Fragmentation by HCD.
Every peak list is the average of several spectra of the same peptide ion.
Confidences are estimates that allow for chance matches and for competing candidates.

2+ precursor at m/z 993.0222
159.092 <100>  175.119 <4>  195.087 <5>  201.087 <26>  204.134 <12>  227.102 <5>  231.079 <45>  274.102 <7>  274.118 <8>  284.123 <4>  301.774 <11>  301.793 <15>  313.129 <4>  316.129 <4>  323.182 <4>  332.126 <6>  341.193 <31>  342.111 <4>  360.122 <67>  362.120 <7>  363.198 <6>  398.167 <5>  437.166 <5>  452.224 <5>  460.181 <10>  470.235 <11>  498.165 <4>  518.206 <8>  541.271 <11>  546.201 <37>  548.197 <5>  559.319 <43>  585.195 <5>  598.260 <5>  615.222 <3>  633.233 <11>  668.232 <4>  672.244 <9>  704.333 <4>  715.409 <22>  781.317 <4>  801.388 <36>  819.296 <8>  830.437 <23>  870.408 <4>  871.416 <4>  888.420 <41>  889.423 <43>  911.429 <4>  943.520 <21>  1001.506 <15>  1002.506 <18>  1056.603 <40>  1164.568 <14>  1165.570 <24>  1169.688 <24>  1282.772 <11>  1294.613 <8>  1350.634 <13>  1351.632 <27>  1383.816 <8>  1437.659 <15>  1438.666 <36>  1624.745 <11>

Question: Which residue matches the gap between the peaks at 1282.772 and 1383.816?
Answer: Gap of 101.044 observed, consistent with residue mass 101.048 for threonine (T).

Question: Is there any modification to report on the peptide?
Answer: Yes. On the peptide: oxidation on M2.

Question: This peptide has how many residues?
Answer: The peptide is 19 residues long.

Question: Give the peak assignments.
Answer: 175.119 y1+, 363.198 y3+, 559.319 y5+, 715.409 y7+, 830.437 y8+, 943.520 y9+, 1056.603 y10+, 1169.688 y11+, 1282.772 y12+, 1383.816 y13+, 585.195 b6-NH3+, 911.429 b9-H2O+, 284.123 int(GPE), 398.167 int(GPEN)

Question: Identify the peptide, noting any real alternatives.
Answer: GM(+15.99)GPENTLILIDGVPVTSR
Est. probability: 0.99

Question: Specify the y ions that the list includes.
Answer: y1, y3, y5, y7, y8, y9, y10, y11, y12 and y13.

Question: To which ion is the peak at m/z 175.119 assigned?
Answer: Assignment for m/z 175.119: y1+, i.e. the last residue (R), charge 1+.